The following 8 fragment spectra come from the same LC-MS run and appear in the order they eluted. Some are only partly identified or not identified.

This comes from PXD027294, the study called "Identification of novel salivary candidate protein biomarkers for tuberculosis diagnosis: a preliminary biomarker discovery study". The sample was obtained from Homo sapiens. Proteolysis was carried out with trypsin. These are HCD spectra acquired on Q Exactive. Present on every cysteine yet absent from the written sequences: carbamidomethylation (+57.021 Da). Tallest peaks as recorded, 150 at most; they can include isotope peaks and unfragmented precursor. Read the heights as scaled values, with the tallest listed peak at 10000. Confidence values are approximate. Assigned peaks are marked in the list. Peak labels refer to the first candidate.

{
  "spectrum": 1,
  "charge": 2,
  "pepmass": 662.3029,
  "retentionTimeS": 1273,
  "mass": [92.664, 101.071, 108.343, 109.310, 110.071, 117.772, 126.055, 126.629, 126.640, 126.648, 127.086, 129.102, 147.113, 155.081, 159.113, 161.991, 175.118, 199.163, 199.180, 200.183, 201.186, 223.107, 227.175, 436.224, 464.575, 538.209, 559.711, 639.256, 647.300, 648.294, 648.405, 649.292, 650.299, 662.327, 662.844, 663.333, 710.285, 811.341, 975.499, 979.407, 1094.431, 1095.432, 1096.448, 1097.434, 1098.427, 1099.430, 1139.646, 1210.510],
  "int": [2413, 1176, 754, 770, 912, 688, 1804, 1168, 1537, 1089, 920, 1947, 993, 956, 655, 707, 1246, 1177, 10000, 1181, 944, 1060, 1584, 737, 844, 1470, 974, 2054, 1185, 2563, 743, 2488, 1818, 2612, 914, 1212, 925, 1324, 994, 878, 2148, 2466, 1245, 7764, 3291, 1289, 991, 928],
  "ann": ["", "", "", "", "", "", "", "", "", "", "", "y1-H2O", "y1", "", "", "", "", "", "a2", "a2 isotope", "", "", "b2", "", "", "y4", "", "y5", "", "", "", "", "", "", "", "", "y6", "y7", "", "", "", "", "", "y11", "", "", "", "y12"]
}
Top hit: IIGGGDTATCCAK, very high, 99%
Error: -3.5 ppm
Intensity explained: 38%

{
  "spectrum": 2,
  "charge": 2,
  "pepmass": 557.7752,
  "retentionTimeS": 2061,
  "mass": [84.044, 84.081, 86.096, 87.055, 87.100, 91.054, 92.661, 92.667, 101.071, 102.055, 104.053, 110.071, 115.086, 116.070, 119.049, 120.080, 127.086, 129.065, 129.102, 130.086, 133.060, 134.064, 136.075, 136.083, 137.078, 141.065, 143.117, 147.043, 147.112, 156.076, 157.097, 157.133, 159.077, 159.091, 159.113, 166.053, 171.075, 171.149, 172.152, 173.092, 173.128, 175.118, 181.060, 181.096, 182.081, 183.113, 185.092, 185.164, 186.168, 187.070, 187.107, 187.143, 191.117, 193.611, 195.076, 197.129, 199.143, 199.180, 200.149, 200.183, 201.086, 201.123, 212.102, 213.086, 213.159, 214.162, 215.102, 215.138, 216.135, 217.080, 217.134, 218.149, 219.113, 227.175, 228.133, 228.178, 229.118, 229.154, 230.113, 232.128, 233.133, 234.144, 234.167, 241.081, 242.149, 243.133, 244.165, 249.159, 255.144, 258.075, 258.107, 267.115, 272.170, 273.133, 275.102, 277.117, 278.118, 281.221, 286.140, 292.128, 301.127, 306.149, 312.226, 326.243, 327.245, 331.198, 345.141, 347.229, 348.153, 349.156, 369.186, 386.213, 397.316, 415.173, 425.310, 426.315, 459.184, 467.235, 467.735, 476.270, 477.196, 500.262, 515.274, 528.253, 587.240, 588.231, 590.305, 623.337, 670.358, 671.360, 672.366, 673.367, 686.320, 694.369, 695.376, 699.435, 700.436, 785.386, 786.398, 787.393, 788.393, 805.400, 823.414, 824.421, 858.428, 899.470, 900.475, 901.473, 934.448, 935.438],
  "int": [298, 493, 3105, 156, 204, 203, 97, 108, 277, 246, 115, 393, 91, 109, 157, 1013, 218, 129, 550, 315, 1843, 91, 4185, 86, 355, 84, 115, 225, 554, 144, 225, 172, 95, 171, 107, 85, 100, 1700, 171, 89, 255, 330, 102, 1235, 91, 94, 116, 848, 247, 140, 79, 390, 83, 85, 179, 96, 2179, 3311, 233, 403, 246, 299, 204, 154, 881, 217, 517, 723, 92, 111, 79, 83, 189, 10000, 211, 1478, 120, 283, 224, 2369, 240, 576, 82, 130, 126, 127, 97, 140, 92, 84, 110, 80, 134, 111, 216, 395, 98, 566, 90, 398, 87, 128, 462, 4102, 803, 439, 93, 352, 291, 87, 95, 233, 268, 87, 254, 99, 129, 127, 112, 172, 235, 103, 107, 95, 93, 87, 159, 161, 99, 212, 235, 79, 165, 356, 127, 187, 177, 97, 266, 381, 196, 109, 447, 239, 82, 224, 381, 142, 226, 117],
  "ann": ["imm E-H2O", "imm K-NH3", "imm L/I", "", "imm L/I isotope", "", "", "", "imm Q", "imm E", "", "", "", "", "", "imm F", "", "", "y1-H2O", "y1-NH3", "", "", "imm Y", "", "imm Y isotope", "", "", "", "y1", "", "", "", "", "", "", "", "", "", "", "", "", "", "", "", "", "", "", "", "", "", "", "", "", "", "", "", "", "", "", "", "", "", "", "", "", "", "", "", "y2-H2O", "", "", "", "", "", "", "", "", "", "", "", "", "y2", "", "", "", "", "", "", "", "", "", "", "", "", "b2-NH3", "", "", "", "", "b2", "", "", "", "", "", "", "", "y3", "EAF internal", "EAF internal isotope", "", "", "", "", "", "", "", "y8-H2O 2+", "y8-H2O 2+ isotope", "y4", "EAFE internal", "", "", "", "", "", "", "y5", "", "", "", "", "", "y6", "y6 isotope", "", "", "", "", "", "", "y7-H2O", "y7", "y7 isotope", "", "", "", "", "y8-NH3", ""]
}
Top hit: YQEAFEISK, high, 95%
Error: +1.4 ppm
Intensity explained: 24%

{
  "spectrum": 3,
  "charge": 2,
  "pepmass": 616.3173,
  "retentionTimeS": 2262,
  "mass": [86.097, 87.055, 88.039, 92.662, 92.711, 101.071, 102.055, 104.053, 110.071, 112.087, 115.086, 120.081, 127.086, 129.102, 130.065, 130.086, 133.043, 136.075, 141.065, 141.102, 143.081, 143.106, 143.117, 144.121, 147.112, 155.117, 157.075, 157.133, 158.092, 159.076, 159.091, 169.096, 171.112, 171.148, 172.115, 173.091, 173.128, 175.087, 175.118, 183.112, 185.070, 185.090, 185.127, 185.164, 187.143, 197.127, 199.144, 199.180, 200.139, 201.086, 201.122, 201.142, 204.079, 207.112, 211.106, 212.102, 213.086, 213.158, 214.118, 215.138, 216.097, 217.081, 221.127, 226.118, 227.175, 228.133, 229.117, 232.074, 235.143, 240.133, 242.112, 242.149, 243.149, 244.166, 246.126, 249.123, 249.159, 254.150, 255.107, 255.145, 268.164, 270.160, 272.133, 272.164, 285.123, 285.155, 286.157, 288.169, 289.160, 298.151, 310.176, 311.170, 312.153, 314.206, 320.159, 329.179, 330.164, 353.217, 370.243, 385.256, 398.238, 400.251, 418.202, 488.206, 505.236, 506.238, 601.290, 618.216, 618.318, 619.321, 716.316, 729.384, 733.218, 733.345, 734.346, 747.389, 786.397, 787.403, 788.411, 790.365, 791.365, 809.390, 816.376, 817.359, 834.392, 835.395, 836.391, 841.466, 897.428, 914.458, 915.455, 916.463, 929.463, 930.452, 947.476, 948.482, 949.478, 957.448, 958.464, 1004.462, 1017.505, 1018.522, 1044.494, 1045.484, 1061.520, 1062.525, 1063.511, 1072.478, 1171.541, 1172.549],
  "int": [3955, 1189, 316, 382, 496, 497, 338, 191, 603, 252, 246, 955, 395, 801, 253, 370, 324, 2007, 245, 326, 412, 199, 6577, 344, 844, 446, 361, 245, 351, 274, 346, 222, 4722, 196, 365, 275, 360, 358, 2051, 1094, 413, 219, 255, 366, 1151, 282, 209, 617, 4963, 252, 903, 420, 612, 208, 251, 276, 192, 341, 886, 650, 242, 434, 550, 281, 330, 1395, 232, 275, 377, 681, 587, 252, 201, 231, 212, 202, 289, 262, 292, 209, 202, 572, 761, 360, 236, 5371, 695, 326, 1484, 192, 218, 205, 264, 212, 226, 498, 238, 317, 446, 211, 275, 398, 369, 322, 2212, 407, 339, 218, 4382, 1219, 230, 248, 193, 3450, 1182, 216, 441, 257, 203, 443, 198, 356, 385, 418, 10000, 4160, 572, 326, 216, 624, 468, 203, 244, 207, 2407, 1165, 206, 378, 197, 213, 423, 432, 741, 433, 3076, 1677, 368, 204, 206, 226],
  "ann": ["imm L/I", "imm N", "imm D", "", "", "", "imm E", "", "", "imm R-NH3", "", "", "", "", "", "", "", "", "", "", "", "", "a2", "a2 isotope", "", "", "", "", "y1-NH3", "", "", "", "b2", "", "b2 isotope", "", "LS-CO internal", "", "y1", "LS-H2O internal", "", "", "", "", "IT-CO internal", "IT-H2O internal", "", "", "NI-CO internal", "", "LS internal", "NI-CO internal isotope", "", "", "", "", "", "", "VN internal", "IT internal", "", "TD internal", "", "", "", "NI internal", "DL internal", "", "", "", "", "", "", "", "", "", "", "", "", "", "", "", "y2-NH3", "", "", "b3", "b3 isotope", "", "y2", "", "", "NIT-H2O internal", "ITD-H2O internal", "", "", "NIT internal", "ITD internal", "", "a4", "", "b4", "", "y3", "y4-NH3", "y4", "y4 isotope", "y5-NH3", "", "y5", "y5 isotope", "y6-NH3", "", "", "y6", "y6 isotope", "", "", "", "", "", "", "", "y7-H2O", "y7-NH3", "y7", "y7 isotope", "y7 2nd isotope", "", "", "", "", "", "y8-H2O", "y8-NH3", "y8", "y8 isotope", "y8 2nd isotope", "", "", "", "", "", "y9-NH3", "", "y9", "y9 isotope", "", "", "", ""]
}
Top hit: AVNITDLSENR, very high, 99%
Error: -0.3 ppm
Intensity explained: 71%

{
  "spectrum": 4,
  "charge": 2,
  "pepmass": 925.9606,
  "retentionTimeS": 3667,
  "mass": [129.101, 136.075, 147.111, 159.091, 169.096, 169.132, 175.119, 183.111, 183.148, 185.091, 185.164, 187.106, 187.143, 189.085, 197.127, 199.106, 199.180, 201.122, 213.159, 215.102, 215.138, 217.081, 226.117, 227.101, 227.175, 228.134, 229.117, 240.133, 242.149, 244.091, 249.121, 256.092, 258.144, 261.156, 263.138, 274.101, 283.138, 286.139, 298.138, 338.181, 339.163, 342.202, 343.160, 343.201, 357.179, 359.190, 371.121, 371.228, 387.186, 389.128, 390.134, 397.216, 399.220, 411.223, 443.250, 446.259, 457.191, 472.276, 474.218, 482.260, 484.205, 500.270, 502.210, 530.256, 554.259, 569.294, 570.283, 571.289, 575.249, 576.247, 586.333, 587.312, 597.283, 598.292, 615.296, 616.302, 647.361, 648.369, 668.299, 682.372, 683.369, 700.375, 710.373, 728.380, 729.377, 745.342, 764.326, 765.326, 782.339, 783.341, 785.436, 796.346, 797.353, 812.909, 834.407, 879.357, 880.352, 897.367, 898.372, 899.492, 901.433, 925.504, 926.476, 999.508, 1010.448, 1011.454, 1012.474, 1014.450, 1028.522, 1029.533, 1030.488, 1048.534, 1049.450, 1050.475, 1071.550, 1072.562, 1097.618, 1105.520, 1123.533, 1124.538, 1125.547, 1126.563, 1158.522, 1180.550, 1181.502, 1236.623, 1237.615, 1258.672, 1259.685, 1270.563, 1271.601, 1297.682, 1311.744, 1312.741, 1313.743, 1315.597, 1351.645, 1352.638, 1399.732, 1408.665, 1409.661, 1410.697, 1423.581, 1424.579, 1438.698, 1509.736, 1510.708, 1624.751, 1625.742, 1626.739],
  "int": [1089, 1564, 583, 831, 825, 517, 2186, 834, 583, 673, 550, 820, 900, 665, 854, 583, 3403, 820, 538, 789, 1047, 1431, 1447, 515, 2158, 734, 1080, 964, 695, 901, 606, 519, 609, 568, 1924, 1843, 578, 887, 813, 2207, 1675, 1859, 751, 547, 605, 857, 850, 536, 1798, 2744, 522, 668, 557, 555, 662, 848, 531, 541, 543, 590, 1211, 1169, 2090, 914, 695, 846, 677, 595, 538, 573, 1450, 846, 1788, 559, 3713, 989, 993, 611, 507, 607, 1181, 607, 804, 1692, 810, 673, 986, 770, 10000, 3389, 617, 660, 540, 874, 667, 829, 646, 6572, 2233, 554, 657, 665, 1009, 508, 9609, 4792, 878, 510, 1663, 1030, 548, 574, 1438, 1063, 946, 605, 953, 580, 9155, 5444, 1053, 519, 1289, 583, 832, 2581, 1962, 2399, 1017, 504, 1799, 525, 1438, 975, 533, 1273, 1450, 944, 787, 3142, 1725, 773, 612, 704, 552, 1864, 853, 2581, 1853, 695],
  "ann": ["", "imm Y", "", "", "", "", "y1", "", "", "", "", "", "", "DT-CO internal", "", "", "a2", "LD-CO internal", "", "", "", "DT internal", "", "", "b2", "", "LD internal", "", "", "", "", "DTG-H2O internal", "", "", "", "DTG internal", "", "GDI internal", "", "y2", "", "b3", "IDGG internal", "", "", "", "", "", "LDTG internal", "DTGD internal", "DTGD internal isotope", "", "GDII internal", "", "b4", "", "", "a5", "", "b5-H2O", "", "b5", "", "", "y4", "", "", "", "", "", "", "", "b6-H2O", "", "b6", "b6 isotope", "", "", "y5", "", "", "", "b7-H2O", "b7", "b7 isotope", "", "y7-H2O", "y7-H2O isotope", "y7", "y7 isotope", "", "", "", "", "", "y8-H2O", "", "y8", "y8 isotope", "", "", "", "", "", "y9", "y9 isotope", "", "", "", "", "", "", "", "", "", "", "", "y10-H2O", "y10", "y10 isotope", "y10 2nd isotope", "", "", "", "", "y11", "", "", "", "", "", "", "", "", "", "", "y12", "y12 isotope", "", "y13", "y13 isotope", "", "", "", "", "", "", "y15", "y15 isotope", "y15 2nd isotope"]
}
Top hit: LLDTGDIIIDGGNSEYR, very high, 99%
Error: +0.5 ppm
Intensity explained: 57%

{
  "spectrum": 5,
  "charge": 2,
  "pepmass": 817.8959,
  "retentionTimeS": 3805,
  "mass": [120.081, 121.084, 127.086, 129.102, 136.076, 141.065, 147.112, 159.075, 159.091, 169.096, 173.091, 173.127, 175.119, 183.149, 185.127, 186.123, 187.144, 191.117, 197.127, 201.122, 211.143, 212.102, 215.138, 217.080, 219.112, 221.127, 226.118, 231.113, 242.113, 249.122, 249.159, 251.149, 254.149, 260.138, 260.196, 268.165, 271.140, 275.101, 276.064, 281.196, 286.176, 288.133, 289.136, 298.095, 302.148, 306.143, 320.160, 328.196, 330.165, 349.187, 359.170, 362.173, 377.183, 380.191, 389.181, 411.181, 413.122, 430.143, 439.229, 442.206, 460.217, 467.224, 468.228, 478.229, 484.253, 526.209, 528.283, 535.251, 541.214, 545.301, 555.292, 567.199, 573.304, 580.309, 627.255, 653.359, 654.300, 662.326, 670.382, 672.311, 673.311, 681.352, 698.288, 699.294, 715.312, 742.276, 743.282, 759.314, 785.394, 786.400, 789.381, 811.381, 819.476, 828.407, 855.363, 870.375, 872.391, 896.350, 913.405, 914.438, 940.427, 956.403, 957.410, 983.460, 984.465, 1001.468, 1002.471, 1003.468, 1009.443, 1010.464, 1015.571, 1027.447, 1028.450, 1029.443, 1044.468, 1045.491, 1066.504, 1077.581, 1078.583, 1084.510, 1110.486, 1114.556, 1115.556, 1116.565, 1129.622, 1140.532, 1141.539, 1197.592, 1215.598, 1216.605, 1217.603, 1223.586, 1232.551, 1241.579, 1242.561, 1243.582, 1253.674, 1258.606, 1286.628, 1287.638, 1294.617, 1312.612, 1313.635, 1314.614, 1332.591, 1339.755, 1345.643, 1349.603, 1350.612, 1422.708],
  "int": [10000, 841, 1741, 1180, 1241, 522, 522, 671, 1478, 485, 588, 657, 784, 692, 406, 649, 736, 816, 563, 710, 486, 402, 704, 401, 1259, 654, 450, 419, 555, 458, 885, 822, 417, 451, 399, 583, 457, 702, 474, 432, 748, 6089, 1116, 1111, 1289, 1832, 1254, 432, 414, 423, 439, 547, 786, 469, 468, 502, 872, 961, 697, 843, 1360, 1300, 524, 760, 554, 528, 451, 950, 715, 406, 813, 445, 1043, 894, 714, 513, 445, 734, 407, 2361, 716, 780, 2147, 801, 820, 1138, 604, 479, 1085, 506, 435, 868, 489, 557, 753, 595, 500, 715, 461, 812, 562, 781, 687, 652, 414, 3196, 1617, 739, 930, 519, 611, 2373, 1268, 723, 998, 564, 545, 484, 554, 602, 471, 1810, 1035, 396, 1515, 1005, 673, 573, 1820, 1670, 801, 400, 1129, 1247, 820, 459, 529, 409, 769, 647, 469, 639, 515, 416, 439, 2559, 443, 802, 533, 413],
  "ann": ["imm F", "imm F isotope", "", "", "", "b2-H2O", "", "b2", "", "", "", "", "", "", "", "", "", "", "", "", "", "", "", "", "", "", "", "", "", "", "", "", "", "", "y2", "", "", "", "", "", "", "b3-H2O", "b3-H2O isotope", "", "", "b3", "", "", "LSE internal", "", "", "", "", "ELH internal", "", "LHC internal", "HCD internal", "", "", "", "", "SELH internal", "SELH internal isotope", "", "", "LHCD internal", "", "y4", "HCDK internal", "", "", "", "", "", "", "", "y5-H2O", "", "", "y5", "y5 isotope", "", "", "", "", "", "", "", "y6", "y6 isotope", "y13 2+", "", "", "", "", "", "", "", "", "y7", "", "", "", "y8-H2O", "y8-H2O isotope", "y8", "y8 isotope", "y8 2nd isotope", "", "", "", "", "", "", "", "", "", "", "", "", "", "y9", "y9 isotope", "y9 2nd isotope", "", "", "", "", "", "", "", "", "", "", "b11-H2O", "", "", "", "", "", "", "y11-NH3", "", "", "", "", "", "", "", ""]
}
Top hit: GTFSQLSELHCDKL, very high, 99%
Error: +0.1 ppm
Intensity explained: 34%

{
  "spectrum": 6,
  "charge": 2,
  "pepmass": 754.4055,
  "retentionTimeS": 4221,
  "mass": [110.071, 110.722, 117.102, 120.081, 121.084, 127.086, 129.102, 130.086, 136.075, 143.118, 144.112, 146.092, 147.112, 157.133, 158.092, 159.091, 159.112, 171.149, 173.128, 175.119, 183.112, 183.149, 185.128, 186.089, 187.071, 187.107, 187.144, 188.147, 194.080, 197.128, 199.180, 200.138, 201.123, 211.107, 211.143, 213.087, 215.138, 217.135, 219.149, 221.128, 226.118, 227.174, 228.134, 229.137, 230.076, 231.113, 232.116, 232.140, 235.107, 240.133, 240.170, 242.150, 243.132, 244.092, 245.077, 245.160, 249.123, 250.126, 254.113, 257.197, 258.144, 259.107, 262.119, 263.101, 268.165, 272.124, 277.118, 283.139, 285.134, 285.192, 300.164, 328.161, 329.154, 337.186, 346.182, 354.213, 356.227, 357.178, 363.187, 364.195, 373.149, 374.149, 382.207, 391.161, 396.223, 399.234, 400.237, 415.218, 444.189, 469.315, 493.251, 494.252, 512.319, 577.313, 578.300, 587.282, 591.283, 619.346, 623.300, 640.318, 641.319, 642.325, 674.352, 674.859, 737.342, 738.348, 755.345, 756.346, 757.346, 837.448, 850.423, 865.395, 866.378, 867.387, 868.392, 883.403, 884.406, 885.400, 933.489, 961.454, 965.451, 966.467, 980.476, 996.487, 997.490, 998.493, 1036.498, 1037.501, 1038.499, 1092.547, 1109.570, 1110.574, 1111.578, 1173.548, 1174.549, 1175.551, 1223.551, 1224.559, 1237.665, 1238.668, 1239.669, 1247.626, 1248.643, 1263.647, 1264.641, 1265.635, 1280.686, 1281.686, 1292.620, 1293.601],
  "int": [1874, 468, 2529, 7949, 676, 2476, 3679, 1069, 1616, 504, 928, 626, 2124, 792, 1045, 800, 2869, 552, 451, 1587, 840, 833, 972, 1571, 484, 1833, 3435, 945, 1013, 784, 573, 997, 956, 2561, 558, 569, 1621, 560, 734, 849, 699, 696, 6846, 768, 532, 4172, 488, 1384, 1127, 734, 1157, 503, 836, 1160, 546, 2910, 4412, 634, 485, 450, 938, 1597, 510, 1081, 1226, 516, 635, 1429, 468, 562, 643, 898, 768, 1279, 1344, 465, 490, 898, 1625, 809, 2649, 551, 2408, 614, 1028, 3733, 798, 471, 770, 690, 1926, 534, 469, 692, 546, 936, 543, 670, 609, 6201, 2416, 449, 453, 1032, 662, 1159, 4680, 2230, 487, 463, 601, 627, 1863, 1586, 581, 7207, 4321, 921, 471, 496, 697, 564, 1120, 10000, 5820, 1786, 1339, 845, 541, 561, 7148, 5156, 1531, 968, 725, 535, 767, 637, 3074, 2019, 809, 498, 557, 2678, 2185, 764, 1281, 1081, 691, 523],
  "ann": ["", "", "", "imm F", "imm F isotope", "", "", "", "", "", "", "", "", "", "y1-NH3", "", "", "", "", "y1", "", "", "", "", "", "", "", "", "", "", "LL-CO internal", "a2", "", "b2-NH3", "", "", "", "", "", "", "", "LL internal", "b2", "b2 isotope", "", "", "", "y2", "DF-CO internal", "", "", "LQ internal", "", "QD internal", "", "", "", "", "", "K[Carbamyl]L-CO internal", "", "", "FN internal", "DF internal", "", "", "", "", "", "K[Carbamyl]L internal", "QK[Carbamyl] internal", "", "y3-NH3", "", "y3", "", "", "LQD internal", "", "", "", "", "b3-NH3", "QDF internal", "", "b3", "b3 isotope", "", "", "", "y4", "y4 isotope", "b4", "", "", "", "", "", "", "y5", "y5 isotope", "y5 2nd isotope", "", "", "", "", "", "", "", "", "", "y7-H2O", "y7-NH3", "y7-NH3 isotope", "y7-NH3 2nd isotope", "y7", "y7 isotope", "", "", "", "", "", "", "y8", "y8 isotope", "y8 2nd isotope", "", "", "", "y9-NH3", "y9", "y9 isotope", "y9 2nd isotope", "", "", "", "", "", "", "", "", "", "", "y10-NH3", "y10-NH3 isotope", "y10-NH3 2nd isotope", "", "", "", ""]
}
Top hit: VQK[Carbamyl]LLQDFFNGR, high, 90%
Error: +1.4 ppm
Intensity explained: 48%

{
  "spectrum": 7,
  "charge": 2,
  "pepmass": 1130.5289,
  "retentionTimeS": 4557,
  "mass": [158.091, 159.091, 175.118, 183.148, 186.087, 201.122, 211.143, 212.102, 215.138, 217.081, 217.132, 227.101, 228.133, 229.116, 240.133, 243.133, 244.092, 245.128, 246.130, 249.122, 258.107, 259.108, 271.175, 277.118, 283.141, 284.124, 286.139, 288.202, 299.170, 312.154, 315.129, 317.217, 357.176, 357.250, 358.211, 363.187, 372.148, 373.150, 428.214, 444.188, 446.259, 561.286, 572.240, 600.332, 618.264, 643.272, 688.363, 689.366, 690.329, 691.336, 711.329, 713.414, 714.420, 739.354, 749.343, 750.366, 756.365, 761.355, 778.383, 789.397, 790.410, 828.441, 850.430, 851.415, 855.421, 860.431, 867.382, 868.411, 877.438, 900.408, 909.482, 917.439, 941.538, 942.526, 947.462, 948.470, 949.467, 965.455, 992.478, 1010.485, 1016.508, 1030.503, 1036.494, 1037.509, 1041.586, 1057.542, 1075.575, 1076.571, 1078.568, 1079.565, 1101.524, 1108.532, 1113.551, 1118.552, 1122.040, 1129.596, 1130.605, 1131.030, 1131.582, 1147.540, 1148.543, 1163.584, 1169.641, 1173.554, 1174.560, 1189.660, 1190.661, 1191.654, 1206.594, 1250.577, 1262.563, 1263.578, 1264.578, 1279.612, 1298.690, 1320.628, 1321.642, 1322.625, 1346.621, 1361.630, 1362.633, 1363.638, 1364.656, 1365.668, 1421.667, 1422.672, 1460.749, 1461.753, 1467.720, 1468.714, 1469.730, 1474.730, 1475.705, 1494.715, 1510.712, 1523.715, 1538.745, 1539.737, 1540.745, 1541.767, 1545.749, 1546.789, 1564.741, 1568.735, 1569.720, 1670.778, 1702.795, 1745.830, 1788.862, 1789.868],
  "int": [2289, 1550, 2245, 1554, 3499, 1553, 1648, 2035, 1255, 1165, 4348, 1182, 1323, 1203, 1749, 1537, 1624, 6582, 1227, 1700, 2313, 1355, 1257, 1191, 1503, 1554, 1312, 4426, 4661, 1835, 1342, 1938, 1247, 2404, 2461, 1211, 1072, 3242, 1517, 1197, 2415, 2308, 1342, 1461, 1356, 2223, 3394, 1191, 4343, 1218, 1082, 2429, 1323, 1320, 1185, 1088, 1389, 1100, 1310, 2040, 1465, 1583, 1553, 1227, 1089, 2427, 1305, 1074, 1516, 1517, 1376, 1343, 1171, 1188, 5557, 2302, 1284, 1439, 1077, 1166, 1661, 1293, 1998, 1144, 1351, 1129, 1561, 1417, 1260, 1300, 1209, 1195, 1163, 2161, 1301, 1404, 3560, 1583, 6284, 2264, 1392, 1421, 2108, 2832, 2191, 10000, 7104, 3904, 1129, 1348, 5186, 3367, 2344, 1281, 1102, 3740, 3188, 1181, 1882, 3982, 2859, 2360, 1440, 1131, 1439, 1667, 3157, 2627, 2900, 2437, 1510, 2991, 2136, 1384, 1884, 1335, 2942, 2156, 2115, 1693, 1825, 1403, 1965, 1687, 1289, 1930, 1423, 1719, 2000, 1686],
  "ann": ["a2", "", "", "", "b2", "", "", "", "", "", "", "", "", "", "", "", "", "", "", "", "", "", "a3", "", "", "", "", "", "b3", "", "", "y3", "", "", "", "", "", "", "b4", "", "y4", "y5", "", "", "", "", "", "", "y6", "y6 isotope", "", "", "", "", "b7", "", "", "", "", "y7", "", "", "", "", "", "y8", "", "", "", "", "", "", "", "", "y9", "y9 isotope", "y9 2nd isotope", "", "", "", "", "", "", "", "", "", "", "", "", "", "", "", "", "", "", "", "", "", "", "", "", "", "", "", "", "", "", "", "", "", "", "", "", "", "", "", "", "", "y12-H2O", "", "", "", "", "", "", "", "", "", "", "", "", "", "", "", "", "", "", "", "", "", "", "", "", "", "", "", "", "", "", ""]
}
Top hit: NALESYAFNM[Oxidation]K[Formyl]SAVEDEGLK, moderate, 75% or NALES[Formyl]YAFNM[Oxidation]KSAVEDEGLK, very low, 10%
The doubt is over which residue is modified.

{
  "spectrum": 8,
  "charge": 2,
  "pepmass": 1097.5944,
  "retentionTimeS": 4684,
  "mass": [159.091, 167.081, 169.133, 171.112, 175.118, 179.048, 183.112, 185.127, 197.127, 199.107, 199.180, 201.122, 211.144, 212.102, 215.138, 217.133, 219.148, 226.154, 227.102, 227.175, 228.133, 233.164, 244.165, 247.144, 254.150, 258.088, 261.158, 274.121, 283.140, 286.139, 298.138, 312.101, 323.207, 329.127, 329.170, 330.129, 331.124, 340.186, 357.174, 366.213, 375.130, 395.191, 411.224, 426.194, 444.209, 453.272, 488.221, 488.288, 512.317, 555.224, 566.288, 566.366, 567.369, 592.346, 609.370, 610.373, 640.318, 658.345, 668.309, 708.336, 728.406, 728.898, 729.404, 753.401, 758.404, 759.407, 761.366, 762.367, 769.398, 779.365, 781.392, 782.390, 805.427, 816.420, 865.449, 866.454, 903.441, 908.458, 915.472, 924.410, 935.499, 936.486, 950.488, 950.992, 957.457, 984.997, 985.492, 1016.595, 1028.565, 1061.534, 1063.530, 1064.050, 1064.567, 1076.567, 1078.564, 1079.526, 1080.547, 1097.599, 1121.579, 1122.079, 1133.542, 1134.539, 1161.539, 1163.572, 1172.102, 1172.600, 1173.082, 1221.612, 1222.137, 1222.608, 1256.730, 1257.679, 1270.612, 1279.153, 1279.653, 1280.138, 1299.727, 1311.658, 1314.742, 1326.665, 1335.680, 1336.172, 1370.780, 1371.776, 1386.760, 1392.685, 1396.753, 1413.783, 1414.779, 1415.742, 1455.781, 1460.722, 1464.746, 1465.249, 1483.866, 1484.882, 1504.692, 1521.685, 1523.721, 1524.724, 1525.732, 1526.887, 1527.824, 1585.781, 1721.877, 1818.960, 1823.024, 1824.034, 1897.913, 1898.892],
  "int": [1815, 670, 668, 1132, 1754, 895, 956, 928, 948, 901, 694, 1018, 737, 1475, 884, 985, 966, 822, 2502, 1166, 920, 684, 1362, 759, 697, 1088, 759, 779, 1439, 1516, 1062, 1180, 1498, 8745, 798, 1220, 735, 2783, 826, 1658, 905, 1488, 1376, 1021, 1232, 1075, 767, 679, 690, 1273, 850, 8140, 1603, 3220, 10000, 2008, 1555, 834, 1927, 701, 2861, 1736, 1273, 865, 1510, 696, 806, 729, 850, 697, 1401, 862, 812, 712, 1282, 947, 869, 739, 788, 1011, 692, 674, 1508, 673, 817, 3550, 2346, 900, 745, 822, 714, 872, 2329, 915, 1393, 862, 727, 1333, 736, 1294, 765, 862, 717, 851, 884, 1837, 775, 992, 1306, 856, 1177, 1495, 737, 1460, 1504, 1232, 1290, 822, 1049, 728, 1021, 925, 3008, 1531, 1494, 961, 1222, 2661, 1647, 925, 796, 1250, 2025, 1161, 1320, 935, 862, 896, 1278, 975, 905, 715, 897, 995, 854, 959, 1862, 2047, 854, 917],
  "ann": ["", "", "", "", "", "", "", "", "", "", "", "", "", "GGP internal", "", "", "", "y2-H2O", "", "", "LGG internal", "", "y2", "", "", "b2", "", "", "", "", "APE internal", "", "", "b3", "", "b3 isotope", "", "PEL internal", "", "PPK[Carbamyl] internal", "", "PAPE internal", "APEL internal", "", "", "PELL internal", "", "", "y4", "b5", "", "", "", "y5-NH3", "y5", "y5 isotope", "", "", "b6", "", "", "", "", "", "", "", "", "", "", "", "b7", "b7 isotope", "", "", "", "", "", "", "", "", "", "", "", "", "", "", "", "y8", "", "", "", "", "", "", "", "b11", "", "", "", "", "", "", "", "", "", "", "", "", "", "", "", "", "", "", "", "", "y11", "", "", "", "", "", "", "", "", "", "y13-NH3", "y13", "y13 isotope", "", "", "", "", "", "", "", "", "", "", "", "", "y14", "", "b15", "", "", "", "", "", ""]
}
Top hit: CPAPELLGGPSVFLFPPK[Carbamyl]PK, high, 85% or another sequence or form, very low, 15%
Error: +3.9 ppm
Intensity explained: 29%